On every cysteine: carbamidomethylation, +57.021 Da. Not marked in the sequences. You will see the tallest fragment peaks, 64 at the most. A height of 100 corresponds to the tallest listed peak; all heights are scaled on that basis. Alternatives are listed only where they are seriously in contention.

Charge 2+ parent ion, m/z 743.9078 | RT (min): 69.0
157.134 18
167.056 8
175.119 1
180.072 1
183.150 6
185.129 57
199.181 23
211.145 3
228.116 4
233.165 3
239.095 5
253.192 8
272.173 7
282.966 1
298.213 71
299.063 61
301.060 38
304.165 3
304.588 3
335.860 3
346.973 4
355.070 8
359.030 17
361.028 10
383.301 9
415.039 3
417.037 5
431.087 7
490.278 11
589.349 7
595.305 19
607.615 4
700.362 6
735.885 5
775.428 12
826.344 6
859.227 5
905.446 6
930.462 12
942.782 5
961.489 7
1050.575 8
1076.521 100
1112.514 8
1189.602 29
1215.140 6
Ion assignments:
1076.521 y(9)
298.213 b(3)
185.129 b(2)
1189.602 y(10)
595.305 y(10)++
157.134 a(2)
775.428 y(6)
490.278 y(4)
1050.575 b(10)-H2O
272.173 y(2)
961.489 y(8)
589.349 y(5)
175.119 y(1)
ID: LALIDGQ[Deamidated]WVAFPR, probability 98%
Mods: deamidation on Q7
Formula: C71H107N17O18
Calculated monoisotopic mass: 1485.7980 Da
Precursor mass error: +2.0 ppm
Backbone bonds with an ion: 9 of 12
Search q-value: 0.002
Neutral mass: 1485.801 Da
Order taken from the database: L1-A2, G6-Q7, A10-F11

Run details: Proteolysis was carried out with trypsin. Recorded on Q Exactive.